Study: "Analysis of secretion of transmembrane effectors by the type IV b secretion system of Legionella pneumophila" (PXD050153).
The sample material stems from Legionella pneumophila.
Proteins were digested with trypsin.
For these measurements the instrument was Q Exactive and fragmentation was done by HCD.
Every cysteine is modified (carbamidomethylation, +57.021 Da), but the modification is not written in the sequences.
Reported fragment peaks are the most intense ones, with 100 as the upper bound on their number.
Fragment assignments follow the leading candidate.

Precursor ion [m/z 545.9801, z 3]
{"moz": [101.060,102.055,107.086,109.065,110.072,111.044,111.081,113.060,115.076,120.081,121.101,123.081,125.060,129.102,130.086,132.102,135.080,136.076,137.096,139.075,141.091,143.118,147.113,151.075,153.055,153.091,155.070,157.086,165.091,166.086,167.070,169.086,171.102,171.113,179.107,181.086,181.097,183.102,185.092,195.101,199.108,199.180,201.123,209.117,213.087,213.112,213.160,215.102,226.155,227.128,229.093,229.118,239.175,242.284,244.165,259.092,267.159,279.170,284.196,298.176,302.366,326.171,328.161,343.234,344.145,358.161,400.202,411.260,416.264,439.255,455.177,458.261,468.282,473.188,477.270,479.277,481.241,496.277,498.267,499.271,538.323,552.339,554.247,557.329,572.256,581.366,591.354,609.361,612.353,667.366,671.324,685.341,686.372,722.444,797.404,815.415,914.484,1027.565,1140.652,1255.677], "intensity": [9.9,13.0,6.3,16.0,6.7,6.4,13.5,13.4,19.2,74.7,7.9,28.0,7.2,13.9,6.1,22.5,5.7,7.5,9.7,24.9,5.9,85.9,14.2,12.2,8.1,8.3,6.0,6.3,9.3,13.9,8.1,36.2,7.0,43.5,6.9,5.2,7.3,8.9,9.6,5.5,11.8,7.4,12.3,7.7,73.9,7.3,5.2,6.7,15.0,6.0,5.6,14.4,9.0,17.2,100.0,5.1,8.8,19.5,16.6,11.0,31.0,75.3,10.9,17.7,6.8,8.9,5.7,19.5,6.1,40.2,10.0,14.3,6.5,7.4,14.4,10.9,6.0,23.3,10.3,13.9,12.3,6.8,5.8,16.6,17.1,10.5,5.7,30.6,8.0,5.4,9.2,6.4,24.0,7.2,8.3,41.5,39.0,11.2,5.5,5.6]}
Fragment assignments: y_1 +K = 147.113, y_2 +P = 244.165, y_3 +V = 343.234, y_4 +D = 458.261, y_5 +V = 557.329, y_5++ = 279.170, y_6 +E = 686.372, y_7 +E = 815.415, y_8 +V = 914.484, y_9 +I = 1027.565, y_10 +I = 1140.652, y_11 +D = 1255.677, b_2 +GI = 171.113, b_3 +I = 284.196, b_5 +PD = 496.277, b_6 +I = 609.361, b_7 +I = 722.444, y_1-H2O = 129.102, y_1-NH3 = 130.086, y_2-H2O = 226.155, y_7-H2O = 797.404, b_6-H2O = 591.354, a_2 = 143.118, a_5 = 468.282, a_6 = 581.366, internal IPD = 326.171, internal EVD = 344.145, internal VEE = 358.161, internal IIPD = 439.255, internal EEVD = 473.188, internal PDIIV = 538.323, internal PDIIVE = 667.366, imm(E) = 102.055
Candidate peptides:
- GIIPDIIVEEVDVPK (99%)
Mods: none | Molecular formula: C75H126N16O24 | Calculated mass: 1634.9131 Da | Precursor mass error: +3.3 ppm | Explained intensity: 47% | Order taken from the database: G1-I2